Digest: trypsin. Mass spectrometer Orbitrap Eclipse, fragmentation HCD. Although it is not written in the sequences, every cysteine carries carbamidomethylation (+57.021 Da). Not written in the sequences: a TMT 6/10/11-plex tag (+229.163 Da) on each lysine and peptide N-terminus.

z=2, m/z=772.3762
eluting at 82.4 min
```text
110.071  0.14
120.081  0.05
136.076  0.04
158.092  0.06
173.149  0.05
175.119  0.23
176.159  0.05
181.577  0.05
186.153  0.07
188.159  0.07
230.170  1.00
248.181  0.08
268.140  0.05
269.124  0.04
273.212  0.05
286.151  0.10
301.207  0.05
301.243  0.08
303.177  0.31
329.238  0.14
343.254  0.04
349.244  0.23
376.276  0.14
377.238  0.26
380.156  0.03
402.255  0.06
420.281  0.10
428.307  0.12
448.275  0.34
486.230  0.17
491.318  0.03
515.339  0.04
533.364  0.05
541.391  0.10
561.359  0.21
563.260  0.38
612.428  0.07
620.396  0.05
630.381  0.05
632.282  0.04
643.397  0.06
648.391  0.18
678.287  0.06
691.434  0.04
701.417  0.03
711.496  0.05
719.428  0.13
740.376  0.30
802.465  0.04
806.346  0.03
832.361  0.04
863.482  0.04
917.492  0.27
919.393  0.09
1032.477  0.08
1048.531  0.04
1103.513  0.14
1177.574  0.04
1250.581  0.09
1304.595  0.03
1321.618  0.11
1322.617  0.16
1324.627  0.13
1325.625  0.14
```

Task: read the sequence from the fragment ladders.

The precursor, m/z 772.3762 with charge state 2+, has neutral mass 1542.738 Da.

y ions: C-terminus first, starting mass water plus a proton (19.018):
y1 175.119: +156.101 = R
y2 303.177: +128.058 = Q
y4 563.260: +260.083 = tentatively E + M, order unknown
y5 678.287: +115.027 = D
MH+ minus the last y ion: 865.46 = a stretch that the mass alone does not identify

b ladder (N-terminus first), start = proton (1.007):
b1 377.238: +376.231 = F with the terminal +229.16
b2 448.275: +71.037 = A
b3 561.359: +113.084 = L/I
b4 648.391: +87.032 = S
b5 719.428: +71.037 = A

The complement of y 678.287 lies 147.04 from b 719.428: M(+15.99)

These singly charged ions give only part of the sequence: FALSAM[+15.9949]D[260.083 Da]QR. L = Leu or Ile.

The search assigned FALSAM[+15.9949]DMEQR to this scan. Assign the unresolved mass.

ME accounts for the 260.083 gap (calc. 260.083).
Peptide mass: 1542.737 Da (calculated).

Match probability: 99%
Marked peaks:
230.170: tag ion
563.260: y(4)
448.275: b(2)
303.177: y(2)
740.376: precursor-64^2
917.492: b(7)-64
377.238: b(1)
175.119: y(1)
349.244: a(1)
561.359: b(3)
648.391: b(4)
1103.513: y(10)-64
719.428: b(5)
286.151: y(2)-17
420.281: a(2)
919.393: y(8)-64
1032.477: y(9)-64
678.287: y(5)
158.092: y(1)-17
620.396: a(4)
120.081: immonium F
533.364: a(3)
630.381: b(4)-18
1177.574: b(9)-64
832.361: y(7)-64
691.434: a(5)
802.465: b(6)-64
1048.531: b(8)-64
701.417: b(5)-18